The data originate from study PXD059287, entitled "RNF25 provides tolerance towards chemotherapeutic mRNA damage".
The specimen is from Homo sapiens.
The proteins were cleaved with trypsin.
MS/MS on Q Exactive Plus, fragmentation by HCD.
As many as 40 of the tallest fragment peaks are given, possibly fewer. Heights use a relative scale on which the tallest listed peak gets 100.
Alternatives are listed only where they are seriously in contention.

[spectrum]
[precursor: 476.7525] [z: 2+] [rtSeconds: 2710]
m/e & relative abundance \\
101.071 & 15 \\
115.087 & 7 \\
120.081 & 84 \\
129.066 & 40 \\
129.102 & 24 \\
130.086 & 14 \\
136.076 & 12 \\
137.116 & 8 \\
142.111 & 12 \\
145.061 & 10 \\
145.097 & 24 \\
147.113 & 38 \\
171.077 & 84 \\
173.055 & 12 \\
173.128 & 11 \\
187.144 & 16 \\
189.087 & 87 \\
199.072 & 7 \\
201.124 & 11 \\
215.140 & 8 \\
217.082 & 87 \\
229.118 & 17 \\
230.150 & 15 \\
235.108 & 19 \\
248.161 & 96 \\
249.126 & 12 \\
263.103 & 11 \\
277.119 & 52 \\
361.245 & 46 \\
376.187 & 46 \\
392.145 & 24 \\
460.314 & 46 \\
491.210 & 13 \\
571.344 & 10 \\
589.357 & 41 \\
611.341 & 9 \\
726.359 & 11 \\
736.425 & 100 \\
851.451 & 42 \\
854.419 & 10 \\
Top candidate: TDFEVLTK
Reliability: 99%
Runners-up: none close
Mods: none | Calculated mass: 951.4913 Da | Precursor error: -0.9 ppm | Explained intensity: 76% | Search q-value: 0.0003 | Protein match: Dual specificity mitogen-activated protein kinase kinase 7 (MAP2K7, O14733) | Position in protein: 327-334 | Taxon: Homo sapiens | Residues whose order the peaks leave open: none
Explained peaks: y(1) = 147.113 | y(2) = 248.161 | y(3) = 361.245 | y(4) = 460.314 | y(5) = 589.357 | y(6) = 736.425 | y(7) = 851.451 | b(2) = 217.082 | y(1)-H2O = 129.102 | y(1)-NH3 = 130.086 | y(2)-H2O = 230.150 | y(5)-H2O = 571.344 | b(2)-H2O = 199.072 | a(2) = 189.087 | LT-CO internal = 187.144 | EV-CO internal = 201.124 | LT internal = 215.140 | EV internal = 229.118 | DF-CO internal = 235.108 | DF internal = 263.103 | FE internal = 277.119 | FEV internal = 376.187 | DFE internal = 392.145 | imm. F = 120.081